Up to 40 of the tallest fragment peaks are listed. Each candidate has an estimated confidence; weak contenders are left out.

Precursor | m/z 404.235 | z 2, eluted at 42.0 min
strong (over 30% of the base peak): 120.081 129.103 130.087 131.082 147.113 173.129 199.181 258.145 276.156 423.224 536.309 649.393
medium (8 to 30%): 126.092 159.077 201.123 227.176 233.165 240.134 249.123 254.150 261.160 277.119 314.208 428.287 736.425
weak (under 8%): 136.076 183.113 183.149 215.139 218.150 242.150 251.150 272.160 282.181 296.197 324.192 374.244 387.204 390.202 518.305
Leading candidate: ASLIFEK, 0.99
Mods: none; Calculated mass: 806.4538 Da; Matched intensity: 89%; Backbone bonds with an ion: 6 of 6; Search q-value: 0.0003; Observed mass: 806.455 Da; Residues the ladder does not order: none
Peak labels:
120.08,imm F
129.10,y1-H2O
130.09,y1-NH3
131.08,a2
147.11,y1
159.08,b2
173.13,internal SL-CO
183.11,internal SL-H2O
199.18,internal LI-CO
201.12,internal SL
227.18,internal LI
233.17,internal IF-CO
249.12,internal FE-CO
254.15,b3-H2O
258.15,y2-H2O
261.16,internal IF
272.16,b3
276.16,y2
277.12,internal FE
296.20,internal SLI-H2O
314.21,internal SLI
374.24,internal LIF
390.20,internal IFE
423.22,y3
536.31,y4
649.39,y5
736.43,y6

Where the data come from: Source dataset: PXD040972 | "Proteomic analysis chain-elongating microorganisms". Experimental condition: organism: Clostridium kluyveri-dominated enrichment culture; material: cell pellet; medium: mineral medium. The digest was prepared with trypsin. Data were collected with HCD fragmentation on Q Exactive.